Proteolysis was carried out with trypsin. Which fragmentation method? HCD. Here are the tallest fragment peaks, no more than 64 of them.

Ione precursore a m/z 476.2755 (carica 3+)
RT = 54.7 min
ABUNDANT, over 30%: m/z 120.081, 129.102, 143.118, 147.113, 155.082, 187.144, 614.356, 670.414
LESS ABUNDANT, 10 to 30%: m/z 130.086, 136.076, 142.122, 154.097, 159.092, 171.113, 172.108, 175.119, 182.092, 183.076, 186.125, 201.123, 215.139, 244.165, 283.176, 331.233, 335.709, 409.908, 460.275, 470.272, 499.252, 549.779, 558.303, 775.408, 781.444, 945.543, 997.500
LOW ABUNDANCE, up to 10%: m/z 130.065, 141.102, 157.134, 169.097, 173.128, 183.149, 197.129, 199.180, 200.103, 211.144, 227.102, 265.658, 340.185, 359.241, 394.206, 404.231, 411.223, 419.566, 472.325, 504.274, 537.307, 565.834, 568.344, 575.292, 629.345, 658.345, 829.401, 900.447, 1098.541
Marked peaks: y1 = 147.113 | y3 = 331.233 | y4 = 460.275 | y6 = 670.414 | y6 2+ = 335.709 | y8 = 945.543 | y10 2+ = 565.834 | y11 2+ = 614.356 | y11 3+ = 409.908 | b2 = 200.103 | b6 = 629.345 | y1-H2O = 129.102 | y1-NH3 = 130.086 | y7-NH3 = 781.444 | b2-H2O = 182.092 | b2-NH3 = 183.076 | a2 = 172.108 | prec-H2O 3+ = 470.272 | int(PGK) = 283.176 | int(PLE) = 340.185 | int(KFQ) = 404.231 | int(PLEA) = 411.223 | int(PGKFQ) = 558.303 | immonium F = 120.081
Top candidate: QAPGKFQPLEALK, very strong, 99%
PTMs: none
Calculated mass: 1425.7980 Da
Precursor mass error: +4.7 ppm
Intensity explained: 49%
Cleavages seen: 8 of 12
Neutral mass: 1425.805 Da
Specificity: one end was not made by the enzyme
Residues the ladder does not order: Q1-A2, G4-K5, P8-L9, A11-L12